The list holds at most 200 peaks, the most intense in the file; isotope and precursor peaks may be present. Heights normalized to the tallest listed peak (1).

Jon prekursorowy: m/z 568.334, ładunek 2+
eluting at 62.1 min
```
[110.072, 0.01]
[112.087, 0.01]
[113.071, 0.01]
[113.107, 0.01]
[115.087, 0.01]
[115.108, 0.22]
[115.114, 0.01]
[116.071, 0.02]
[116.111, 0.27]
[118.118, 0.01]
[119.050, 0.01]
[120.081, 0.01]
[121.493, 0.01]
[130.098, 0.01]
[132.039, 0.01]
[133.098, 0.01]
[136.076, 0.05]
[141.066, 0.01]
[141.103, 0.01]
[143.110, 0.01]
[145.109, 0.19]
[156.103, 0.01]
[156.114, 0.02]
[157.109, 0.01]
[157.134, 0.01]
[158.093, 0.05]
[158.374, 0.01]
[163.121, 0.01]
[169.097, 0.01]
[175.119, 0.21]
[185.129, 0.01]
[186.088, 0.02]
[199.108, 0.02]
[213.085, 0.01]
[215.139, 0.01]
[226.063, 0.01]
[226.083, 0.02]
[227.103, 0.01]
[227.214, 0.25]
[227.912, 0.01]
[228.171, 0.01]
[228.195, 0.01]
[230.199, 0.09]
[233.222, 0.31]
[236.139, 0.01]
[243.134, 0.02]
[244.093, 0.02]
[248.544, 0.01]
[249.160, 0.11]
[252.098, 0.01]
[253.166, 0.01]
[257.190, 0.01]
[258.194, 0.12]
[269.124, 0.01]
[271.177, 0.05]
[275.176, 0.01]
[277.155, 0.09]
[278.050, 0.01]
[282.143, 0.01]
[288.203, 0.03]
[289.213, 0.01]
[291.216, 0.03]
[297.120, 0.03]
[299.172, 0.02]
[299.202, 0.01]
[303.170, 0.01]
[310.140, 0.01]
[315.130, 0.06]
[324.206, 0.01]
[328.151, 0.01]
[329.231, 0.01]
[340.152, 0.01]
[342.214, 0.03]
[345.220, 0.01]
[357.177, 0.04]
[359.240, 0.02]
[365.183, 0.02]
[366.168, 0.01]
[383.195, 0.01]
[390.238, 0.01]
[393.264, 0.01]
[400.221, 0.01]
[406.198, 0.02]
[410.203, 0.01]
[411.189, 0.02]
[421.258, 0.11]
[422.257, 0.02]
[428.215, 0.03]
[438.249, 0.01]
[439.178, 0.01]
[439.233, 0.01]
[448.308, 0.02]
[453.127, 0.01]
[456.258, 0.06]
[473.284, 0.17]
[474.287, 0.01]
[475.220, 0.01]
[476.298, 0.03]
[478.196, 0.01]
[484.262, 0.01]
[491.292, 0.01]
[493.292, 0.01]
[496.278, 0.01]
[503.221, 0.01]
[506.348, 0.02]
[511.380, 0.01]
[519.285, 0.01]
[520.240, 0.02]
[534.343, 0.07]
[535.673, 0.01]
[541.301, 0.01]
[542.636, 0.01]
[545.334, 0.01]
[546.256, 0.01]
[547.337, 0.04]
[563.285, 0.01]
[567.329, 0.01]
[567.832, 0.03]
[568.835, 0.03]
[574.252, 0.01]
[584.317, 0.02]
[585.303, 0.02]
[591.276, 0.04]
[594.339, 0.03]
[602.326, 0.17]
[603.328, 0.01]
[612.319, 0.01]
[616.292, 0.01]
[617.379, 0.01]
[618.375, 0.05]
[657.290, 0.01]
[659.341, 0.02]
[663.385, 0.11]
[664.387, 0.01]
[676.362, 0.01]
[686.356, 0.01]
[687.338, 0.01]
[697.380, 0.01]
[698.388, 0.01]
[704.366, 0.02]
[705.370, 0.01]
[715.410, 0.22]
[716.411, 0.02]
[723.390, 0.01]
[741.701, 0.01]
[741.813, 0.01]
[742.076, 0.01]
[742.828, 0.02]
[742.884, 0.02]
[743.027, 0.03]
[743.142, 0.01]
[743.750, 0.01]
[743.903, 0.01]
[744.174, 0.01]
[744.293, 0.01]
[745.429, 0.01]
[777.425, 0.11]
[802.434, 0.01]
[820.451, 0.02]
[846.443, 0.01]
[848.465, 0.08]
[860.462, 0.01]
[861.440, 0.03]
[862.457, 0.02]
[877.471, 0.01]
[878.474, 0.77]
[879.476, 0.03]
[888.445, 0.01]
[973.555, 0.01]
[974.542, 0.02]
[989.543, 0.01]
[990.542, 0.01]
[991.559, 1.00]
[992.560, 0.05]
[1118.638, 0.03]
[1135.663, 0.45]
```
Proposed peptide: (itraq4)-LYIENALR (prob. 99%)
Mods: an iTRAQ 4-plex tag on the N-terminus
Calculated monoisotopic mass: 1134.6519 Da
Intensity explained: 62%
Measured neutral mass: 1134.653 Da
Order not fixed by the main ion series: none
Marked peaks:
m/z 112.087: immonium R-NH3
m/z 115.108: reporter
m/z 115.114: reporter
m/z 116.111: reporter
m/z 136.076: immonium Y
m/z 145.109: whole tag
m/z 157.109: y1-H2O
m/z 157.134: int(AL-CO)
m/z 158.093: y1-NH3
m/z 175.119: y1
m/z 185.129: int(AL)
m/z 186.088: int(NA)
m/z 215.139: int(IE-CO)
m/z 226.083: int(EN-H2O)
m/z 230.199: a1
m/z 243.134: int(IE)
m/z 244.093: int(EN)
m/z 249.160: int(YI-CO)
m/z 258.194: b1
m/z 271.177: y2-NH3
m/z 277.155: int(YI)
m/z 288.203: y2
m/z 297.120: int(ENA-H2O)
m/z 299.172: int(NAL)
m/z 315.130: int(ENA)
m/z 342.214: y3-NH3
m/z 357.177: int(IEN)
m/z 359.240: y3
m/z 393.264: a2
m/z 406.198: int(YIE)
m/z 421.258: b2
m/z 422.257: b2 isotope
m/z 428.215: int(IENA)
m/z 456.258: y4-NH3
m/z 473.284: y4
m/z 474.287: y4 isotope
m/z 506.348: a3
m/z 520.240: int(YIEN)
m/z 534.343: b3
m/z 584.317: y5-H2O
m/z 585.303: y5-NH3
m/z 602.326: y5
m/z 603.328: y5 isotope
m/z 663.385: b4
m/z 664.387: b4 isotope
m/z 698.388: y6-NH3
m/z 715.410: y6
m/z 716.411: y6 isotope
m/z 777.425: b5
m/z 848.465: b6
m/z 860.462: y7-H2O
m/z 861.440: y7-NH3
m/z 878.474: y7
m/z 879.476: y7 isotope
m/z 1135.663: precursor

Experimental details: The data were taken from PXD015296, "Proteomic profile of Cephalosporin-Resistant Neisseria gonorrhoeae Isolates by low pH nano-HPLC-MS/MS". The biological source of the sample is Neisseria gonorrhoeae. Experimental condition: material: cells; medium: GC agar; time: 20 h growth; extract: whole-cell lysate, tryptic peptides; itraq channels: reference strain ATCC 49226 (114) and three cephalosporin-resistant clinical isolates (115, 116, 117). For digestion, trypsin was used. Which instrument? Q Exactive.